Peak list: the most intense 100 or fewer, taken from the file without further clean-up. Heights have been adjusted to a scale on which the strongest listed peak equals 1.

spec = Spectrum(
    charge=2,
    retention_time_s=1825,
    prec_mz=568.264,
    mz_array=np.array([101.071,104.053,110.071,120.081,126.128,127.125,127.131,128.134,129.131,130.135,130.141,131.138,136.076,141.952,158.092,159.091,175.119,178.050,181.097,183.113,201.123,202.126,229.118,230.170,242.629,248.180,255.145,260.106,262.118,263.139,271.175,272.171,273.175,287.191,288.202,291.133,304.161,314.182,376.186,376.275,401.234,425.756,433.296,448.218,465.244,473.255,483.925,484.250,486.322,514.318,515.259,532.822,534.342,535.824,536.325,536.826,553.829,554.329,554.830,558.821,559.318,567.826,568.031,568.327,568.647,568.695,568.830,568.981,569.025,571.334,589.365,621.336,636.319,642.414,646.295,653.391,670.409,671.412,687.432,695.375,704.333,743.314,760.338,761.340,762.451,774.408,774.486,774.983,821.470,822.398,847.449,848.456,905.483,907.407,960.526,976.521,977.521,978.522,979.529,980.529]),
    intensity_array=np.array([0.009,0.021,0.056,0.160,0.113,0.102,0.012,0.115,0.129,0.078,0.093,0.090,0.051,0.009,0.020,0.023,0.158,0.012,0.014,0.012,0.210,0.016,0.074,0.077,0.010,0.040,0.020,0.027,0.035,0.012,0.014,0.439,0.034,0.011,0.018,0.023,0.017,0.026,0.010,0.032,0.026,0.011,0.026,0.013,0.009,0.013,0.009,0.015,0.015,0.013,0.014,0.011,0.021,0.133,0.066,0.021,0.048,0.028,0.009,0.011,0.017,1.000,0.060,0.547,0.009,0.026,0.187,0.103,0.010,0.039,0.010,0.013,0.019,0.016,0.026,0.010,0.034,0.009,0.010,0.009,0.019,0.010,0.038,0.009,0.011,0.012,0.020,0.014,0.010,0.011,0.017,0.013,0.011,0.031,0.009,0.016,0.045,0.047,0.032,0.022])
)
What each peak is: 175.119 = y1+, 272.171 = y2+, 515.259 = y4+, 646.295 = y5+, 760.338 = y6+, 907.407 = y7+, 229.118 = b2+, 376.186 = b3+, 158.092 = y1-NH3+, 255.145 = y2-NH3+, 743.314 = y6-NH3+, 201.123 = a2+, 260.106 = internal MQ, 262.118 = internal FN, 101.071 = immonium Q, 104.053 = immonium M, 120.081 = immonium F, 126.128 = tag reporter, 127.125 = tag reporter, 127.131 = tag reporter, 128.134 = tag reporter, 129.131 = tag reporter, 130.135 = tag reporter, 130.141 = tag reporter, 131.138 = tag reporter, 202.126 = a2+ isotope, 273.175 = y2+ isotope, 761.340 = y6+ isotope
Proposed peptide: DLFNMQDPR (prob. 99%)
PTMs: none | Calculated monoisotopic mass: 1134.5128 Da | Bonds covered: 6 of 8 | Observed mass: 1134.513 Da | Stretches of unproven order: D1-L2, Q6-D7

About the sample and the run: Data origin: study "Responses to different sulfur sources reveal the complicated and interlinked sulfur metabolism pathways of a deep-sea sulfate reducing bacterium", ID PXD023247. Species sampled: Oceanidesulfovibrio marinus. The digesting enzyme was trypsin. Spectra were acquired by HCD fragmentation; the instrument was Q Exactive Plus.